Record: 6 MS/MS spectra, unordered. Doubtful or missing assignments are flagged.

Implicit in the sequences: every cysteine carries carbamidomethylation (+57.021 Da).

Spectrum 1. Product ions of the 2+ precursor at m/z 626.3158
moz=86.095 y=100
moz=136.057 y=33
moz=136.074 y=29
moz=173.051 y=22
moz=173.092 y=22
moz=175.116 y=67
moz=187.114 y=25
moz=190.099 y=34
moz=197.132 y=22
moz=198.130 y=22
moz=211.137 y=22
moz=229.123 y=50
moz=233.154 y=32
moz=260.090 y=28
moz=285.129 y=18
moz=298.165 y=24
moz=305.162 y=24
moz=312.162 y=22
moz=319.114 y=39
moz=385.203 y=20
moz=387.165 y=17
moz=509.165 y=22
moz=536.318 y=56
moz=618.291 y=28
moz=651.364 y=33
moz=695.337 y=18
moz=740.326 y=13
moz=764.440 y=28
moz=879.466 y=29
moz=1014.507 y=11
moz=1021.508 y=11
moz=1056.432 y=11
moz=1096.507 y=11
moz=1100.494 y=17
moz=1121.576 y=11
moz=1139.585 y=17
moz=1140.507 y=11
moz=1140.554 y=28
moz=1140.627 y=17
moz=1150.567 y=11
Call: DGSIDIDTLFR
Confidence: firm
Bonds covered: 4 of 10
Marked peaks: y4 at 536.318 | y6 at 764.440 | y7 at 879.466 | b3 at 260.090 | y2-17 at 305.162 | imm. L/I at 86.095

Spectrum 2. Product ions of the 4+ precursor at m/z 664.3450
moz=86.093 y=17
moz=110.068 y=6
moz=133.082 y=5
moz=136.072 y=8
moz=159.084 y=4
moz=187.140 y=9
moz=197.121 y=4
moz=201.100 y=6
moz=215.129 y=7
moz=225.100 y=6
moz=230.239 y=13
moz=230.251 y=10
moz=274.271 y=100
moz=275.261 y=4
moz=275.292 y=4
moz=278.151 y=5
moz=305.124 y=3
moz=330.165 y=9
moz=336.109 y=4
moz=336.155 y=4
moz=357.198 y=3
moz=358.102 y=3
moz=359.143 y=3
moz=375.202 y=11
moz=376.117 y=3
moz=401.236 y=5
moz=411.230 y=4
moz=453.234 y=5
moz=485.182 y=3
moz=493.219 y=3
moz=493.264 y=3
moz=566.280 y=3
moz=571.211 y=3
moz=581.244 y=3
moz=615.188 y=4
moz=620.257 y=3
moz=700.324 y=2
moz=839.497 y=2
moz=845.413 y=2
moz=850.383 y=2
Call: TLDVVYIGDYAVIQQMDELIPMK
Confidence: tentative
Marked peaks: y2 at 278.151 | y3 at 375.202 | b3 at 330.165 | y6-17^2 at 357.198 | b4-18 at 411.230 | imm. L/I at 86.093

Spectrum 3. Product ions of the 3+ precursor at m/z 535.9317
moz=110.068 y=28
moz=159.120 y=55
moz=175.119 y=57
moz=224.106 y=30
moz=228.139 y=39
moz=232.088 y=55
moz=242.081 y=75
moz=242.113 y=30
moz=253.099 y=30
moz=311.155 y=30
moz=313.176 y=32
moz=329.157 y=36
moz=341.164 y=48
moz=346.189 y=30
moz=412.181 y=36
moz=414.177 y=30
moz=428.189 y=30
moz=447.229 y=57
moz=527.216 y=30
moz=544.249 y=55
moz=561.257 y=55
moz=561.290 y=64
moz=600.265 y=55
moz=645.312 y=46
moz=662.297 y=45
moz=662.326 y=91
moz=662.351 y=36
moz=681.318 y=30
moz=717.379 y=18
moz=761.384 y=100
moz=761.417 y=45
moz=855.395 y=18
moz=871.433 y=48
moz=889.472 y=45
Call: DGSVTASVQVTNTGNR
Confidence: good
Bonds covered: 6 of 15
Marked peaks: y1 at 175.119 | y3 at 346.189 | y4 at 447.229 | y6 at 662.326 | y7 at 761.384 | y14^2 at 717.379 | y3-17 at 329.157 | y5-17 at 544.249 | y8-18 at 871.433 | b3-18 at 242.081 | b7-18 at 600.265 | a3 at 232.088

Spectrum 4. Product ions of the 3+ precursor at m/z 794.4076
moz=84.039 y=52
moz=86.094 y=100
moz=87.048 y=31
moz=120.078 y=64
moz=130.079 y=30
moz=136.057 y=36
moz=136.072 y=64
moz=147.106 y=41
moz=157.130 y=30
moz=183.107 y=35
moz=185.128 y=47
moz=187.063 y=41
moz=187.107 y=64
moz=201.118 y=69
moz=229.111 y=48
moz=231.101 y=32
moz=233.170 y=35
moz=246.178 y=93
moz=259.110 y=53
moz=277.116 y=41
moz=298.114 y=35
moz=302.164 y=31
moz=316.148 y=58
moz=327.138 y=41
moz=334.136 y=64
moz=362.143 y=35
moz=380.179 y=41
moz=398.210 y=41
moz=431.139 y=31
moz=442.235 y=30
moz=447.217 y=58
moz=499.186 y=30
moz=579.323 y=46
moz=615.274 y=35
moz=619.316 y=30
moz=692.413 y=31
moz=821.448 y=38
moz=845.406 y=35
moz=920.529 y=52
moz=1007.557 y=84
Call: LADGEEFTVGQNISVELFADVK
Confidence: good
Bonds covered: 8 of 21
Marked peaks: y2 at 246.178 | y5 at 579.323 | y6 at 692.413 | y7 at 821.448 | y8 at 920.529 | y9 at 1007.557 | b2 at 185.128 | b6 at 615.274 | imm. L/I at 86.094 | imm. F at 120.078

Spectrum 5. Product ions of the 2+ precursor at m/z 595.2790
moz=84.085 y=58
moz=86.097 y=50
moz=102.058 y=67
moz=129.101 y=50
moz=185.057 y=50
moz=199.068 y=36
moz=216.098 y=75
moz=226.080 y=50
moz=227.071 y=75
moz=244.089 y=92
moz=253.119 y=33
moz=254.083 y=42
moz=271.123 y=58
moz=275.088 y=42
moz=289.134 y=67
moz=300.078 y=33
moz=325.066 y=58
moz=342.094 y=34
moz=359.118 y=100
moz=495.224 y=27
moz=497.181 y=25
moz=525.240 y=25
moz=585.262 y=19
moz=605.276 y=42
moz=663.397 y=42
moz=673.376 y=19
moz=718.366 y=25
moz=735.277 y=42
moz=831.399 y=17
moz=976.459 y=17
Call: NEDILSNCKP
Confidence: good
Bonds covered: 4 of 9
Marked peaks: y5 at 605.276 | y6 at 718.366 | b2 at 244.089 | b3 at 359.118 | b2-18 at 226.080 | b3-17 at 342.094 | a2 at 216.098 | imm. L/I at 86.097

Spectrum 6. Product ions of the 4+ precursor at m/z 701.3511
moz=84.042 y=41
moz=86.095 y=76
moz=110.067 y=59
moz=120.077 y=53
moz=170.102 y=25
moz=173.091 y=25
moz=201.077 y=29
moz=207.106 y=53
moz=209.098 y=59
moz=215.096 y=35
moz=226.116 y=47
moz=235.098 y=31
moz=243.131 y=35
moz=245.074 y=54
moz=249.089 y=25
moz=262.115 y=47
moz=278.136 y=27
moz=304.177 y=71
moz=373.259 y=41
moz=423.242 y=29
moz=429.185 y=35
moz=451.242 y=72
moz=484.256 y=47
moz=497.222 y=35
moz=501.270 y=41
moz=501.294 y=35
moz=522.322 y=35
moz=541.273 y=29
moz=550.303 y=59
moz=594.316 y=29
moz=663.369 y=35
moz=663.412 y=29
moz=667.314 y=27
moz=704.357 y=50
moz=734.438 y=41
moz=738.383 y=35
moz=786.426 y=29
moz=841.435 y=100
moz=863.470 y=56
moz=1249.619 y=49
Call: HAIEVLAEVDEISFNFFHSEDVVR
Confidence: good
Bonds covered: 9 of 23
Marked peaks: y3 at 373.259 | y6 at 704.357 | y7 at 841.435 | y10 at 1249.619 | b4 at 451.242 | b4^2 at 226.116 | b5 at 550.303 | b6 at 663.369 | b7 at 734.438 | b8 at 863.470 | b3-18 at 304.177 | imm. L/I at 86.095

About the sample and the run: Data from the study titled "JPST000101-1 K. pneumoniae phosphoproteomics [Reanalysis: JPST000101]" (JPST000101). Origin (species): Klebsiella pneumoniae. Enzyme used for proteolysis: trypsin. These spectra were measured on TripleTOF 5600.